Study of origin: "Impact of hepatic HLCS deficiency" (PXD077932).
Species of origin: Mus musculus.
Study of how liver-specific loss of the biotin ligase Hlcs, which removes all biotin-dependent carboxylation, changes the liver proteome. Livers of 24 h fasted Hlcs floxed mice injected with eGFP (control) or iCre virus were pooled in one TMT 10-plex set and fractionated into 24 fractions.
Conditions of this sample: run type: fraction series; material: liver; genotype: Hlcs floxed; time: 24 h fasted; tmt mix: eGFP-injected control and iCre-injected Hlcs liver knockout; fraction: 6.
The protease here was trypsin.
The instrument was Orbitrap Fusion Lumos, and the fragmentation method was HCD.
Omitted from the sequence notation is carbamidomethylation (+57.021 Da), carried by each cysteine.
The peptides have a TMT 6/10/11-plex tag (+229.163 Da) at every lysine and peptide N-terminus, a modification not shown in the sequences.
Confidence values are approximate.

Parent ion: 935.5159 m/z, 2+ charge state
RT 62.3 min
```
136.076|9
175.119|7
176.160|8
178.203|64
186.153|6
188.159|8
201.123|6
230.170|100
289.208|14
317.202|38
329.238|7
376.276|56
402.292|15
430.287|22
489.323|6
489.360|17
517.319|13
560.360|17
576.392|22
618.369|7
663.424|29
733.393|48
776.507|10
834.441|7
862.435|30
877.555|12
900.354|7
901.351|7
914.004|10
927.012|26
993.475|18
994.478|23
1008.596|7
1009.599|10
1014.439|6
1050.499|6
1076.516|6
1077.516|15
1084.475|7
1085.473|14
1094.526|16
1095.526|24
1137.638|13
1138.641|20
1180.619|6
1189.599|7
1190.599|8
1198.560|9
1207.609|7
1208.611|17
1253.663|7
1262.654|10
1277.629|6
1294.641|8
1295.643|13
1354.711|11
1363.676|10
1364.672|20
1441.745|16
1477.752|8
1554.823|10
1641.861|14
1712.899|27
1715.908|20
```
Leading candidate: SLSTDEMTLSSLK, confident, 99%
PTMs: only the fixed ones | Formula: C74[13C]8H142N16[15N]2O28S | Explained intensity: 53% | Bond coverage: 12 of 12 | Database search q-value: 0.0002 | Organism: Mus musculus
Annotation:
```
136.076|9 [none]
175.119|7 [none]
176.160|8 [none]
178.203|64 [none]
186.153|6 [none]
188.159|8 [none]
201.123|6 [int LS]
230.170|100 [whole tag]
289.208|14 [a1]
317.202|38 [b1]
329.238|7 [none]
376.276|56 [y1]
402.292|15 [a2]
430.287|22 [b2]
489.323|6 [a3]
489.360|17 [y2]
517.319|13 [b3]
560.360|17 [none]
576.392|22 [y3]
618.369|7 [b4]
663.424|29 [y4]
733.393|48 [b5]
776.507|10 [y5]
834.441|7 [a6]
862.435|30 [b6]
877.555|12 [y6]
900.354|7 [none]
901.351|7 [none]
914.004|10 [none]
927.012|26 [none]
993.475|18 [b7]
994.478|23 [none]
1008.596|7 [y7]
1009.599|10 [none]
1014.439|6 [none]
1050.499|6 [none]
1076.516|6 [b8-H2O]
1077.516|15 [none]
1084.475|7 [none]
1085.473|14 [none]
1094.526|16 [b8]
1095.526|24 [none]
1137.638|13 [y8]
1138.641|20 [none]
1180.619|6 [none]
1189.599|7 [b9-H2O]
1190.599|8 [b9-H2O isotope]
1198.560|9 [none]
1207.609|7 [b9]
1208.611|17 [none]
1253.663|7 [none]
1262.654|10 [none]
1277.629|6 [none]
1294.641|8 [b10]
1295.643|13 [b10 isotope]
1354.711|11 [none]
1363.676|10 [none]
1364.672|20 [none]
1441.745|16 [none]
1477.752|8 [none]
1554.823|10 [none]
1641.861|14 [none]
1712.899|27 [none]
1715.908|20 [none]
```